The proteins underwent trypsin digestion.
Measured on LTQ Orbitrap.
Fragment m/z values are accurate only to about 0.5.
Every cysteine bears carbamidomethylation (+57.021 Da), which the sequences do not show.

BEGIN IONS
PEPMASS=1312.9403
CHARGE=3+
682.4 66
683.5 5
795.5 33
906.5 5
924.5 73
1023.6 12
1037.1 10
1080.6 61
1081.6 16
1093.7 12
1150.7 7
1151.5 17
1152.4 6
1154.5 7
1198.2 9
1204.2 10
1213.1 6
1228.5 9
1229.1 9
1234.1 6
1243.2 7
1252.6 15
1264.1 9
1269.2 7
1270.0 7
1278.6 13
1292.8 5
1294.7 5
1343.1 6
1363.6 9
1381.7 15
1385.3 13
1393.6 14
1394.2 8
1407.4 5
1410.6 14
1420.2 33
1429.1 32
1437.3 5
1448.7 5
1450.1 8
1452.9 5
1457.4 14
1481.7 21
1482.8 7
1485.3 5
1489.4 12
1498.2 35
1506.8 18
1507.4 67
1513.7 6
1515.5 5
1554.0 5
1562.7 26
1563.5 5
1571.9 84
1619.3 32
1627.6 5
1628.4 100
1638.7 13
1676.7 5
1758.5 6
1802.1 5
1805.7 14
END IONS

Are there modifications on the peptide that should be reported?
None.

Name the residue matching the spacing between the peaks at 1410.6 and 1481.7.
The gap equals 71.1 and corresponds to alanine (A), which has a residue mass of 71.0.

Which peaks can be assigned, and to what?
682.4 [y5], 683.5 [y5 isotope], 795.5 [y6], 906.5 [y7-H2O], 924.5 [y7], 1023.6 [y8], 1037.1 [b18^2+], 1080.6 [y9], 1081.6 [y9 isotope], 1093.7 [b19^2+], 1151.5 [y10], 1152.4 [y10 isotope], 1204.2 [y32^3+], 1228.5 [y22^2+], 1234.1 [b22-H2O^2+], 1243.2 [b22^2+], 1252.6 [y11], 1264.1 [y23^2+], 1278.6 [b23^2+], 1343.1 [b24^2+], 1363.6 [y12-H2O], 1381.7 [y12], 1393.6 [b25^2+ or b12-NH3], 1410.6 [b12], 1420.2 [b26-H2O^2+], 1429.1 [b26^2+], 1448.7 [b27-H2O^2+], 1481.7 [b13], 1482.8 [b13 isotope], 1498.2 [b28-H2O^2+], 1506.8 [y14-NH3], 1507.4 [b28^2+], 1562.7 [b29-H2O^2+], 1571.9 [b29^2+], 1619.3 [b30-H2O^2+], 1628.4 [b30^2+], 1638.7 [y15], 1758.5 [b32^2+], 1802.1 [b33^2+], 1805.7 [y32^2+]

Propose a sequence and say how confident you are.
1) LITPEGQEHEFEAPDDTYILDAAETAGVELPYSCR, near certain, 99%

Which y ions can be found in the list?
y5, y6, y7, y8, y9, y10, y11, y12, y15, y22, y23 and y32.

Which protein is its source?
Ferredoxin (LOC_Os03g61960, Q75LK5), residues 63 to 97.

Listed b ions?
b12, b13, b18, b19, b22, b23, b24, b26, b28, b29, b30, b32 and b33.

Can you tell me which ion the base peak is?
Peak at m/z 1628.4, assigned b30^2+: the first 30 residues (LITPEGQEHEFEAPDDTYILDAAETAGVEL), charge 2+.